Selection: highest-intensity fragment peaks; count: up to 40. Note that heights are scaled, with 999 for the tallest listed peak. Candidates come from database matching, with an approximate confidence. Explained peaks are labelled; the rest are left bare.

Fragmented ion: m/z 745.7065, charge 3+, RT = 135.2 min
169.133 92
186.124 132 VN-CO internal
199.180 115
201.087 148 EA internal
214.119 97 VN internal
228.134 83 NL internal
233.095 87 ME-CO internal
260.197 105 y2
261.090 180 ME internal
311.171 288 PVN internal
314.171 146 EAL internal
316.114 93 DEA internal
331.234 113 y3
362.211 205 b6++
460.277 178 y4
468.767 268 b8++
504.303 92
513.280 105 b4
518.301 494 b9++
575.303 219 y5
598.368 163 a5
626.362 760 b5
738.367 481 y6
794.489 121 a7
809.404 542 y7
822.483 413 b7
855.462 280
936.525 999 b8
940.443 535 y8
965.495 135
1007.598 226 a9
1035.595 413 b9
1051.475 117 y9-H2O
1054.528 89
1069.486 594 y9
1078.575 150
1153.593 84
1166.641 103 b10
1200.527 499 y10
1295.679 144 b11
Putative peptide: IRENLPVNVMEMAYDEALK, very high, 99%
Modifications: none | Chemical formula: C97H159N25O31S2 | Calculated mass: 2234.1075 Da | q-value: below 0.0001 | Neutral mass: 2234.098 Da

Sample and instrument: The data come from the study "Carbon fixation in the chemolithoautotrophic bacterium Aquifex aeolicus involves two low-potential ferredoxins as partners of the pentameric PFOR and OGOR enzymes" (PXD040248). Species: Aquifex aeolicus. The sample: strain: VF5; material: cells; medium: SME mineral medium with thiosulfate under H2/CO2; time: late exponential phase; extract: total protein extract (5% SDS), S-Trap digestion. The peptides result from digestion with trypsin. The peptide ions were fragmented by HCD; the mass spectrometer was Q Exactive.